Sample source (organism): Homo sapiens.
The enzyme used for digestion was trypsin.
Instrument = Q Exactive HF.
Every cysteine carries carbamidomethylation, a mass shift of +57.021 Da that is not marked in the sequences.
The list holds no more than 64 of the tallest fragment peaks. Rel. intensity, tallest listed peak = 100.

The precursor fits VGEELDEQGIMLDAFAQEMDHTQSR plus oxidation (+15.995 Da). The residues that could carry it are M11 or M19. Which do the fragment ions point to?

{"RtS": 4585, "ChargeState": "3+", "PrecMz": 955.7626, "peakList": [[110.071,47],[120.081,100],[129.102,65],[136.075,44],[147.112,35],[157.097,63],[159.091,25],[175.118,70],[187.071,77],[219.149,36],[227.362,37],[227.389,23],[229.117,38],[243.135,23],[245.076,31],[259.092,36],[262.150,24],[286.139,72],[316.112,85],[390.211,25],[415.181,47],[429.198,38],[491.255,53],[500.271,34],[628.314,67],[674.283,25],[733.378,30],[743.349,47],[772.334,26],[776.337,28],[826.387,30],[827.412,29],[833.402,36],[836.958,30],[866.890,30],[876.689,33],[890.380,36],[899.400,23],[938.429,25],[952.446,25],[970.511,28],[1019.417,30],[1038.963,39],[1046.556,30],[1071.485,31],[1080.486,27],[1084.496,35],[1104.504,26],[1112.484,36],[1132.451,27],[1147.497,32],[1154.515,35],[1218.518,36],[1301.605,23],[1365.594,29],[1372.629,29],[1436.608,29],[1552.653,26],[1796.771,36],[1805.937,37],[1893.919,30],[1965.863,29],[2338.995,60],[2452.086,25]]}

The peptide is VGEELDEQGIMLDAFAQEM[Oxidation]DHTQSR, with the modification on M19. Judged by y_7 at 890.380, y_9 at 1147.497 and y_10 at 1218.518, the fit is to M19 and not to M11.

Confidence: 0.99
What each peak is: 110.071 (imm(H)), 120.081 (imm(F)), 129.102 (a_2), 157.097 (b_2), 175.118 (y_1), 187.071 (int(GE)), 229.117 (int(LD)), 243.135 (int(EL)), 245.076 (int(DE)), 259.092 (int(EE)), 262.150 (y_2), 286.139 (b_3), 316.112 (int(GEE)), 390.211 (y_3), 415.181 (b_4), 429.198 (int(GEEL)), 491.255 (y_4), 628.314 (y_5), 674.283 (y_11-18(2+)), 743.349 (y_6), 772.334 (b_7), 776.337 (y_13(2+)), 890.380 (y_7), 1019.417 (y_8), 1038.963 (y_18-17(2+)), 1147.497 (y_9), 1154.515 (y_10-64), 1218.518 (y_10), 1365.594 (y_11), 1372.629 (y_12-64), 1436.608 (y_12), 1965.863 (y_17)